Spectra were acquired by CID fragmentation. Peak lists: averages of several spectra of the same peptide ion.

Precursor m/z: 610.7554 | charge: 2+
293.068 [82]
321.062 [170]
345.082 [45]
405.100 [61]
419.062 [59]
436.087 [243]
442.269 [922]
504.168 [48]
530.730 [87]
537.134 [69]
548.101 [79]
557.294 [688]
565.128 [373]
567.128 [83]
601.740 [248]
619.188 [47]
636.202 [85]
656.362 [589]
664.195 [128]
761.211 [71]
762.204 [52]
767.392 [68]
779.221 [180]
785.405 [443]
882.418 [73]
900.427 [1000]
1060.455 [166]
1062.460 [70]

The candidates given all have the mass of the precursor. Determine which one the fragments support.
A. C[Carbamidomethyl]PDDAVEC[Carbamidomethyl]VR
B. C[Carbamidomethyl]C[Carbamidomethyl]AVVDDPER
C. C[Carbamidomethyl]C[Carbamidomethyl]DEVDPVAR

Choice C (C[Carbamidomethyl]C[Carbamidomethyl]DEVDPVAR).

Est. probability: 0.99
Peaks accounted for: a2+ (293.068), b2+ (321.062), C[Carbamidomethyl]DE internal (405.100), b3+ (436.087), y4+ (442.269), C[Carbamidomethyl]DEV internal (504.168), y9++ (530.730), a4+ (537.134), y5+ (557.294), b4+ (565.128), precursor-H2O++ (601.740), a5+ (636.202), y6+ (656.362), b5+ (664.195), b6-H2O+ (761.211), b6-H2O+ 13C (762.204), y7-H2O+ (767.392), b6+ (779.221), y7+ (785.405), y8-H2O+ (882.418), y8+ (900.427), y9+ (1060.455)